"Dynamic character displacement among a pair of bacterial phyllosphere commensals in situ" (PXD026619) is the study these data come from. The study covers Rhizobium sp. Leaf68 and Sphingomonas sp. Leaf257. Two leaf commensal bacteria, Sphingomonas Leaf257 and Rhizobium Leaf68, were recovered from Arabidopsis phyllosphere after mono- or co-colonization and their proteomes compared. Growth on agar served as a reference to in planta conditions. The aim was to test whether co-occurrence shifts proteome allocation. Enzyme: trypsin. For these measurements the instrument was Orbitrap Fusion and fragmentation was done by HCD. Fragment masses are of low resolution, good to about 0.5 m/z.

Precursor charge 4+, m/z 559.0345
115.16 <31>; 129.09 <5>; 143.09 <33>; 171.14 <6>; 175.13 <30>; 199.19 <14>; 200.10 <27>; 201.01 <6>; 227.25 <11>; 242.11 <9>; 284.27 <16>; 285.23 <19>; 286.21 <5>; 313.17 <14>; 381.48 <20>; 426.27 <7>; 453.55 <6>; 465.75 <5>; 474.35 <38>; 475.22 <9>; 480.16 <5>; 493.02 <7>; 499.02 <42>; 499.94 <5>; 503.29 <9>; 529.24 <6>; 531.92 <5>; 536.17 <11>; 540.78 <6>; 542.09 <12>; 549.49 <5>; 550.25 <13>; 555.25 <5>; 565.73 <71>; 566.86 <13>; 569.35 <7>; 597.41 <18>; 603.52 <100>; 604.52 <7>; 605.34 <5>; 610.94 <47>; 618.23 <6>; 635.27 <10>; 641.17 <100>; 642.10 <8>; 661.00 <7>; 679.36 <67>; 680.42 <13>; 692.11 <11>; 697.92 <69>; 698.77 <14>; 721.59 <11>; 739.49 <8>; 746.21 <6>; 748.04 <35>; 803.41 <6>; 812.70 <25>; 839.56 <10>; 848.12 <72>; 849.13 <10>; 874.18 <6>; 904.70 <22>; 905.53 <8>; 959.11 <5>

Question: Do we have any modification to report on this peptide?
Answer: No, there is none to report.

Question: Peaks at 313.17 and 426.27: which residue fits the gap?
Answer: The match is leucine or isoleucine (L/I): gap 113.10, residue mass 113.08.

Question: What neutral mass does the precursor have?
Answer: First m/z − 1.00728, then × 4: 2232.109 Da.

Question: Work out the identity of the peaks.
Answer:
y1: 175.13
y6²⁺: 381.48
y8²⁺: 474.35
y9²⁺: 531.92
y11²⁺: 610.94
y13²⁺: 748.04
y13³⁺: 499.02
y14²⁺: 812.70
y15²⁺: 848.12
y15³⁺: 565.73
y16²⁺: 904.70
y16³⁺: 603.52
y17³⁺: 641.17
y19³⁺: 697.92
b2: 143.09
b3: 200.10
b4: 313.17
b5: 426.27
b8: 739.49
y14-H2O²⁺: 803.41
a2: 115.16
a4: 285.23
y14³⁺ or b11-H2O²⁺: 542.09
y12²⁺ or b14²⁺: 679.36
y20³⁺ or b8-H2O: 721.59

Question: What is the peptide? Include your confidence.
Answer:
1) AAGLLIAEHHSADADRAMIDR (high, 99%)